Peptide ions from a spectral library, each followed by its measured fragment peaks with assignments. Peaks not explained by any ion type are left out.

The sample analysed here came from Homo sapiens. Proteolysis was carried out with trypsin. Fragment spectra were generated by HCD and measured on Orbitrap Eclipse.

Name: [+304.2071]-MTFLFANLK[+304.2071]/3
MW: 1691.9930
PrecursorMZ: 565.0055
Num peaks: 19
120.081 999 imm(F)
186.087 42 int(AN)
305.214 113 cleaved tag
408.260 45 a1
436.255 145 b1
451.320 577 y1
519.291 127 b2-H2O
537.303 353 b2
656.377 161 a3
661.422 101 y3-NH3
666.361 125 b3-H2O
678.448 114 y3
684.371 952 b3
732.454 103 y4-NH3
749.483 70 y4
769.460 109 a4
797.455 716 b4
896.560 40 y5
944.523 91 b5
Probability: 99%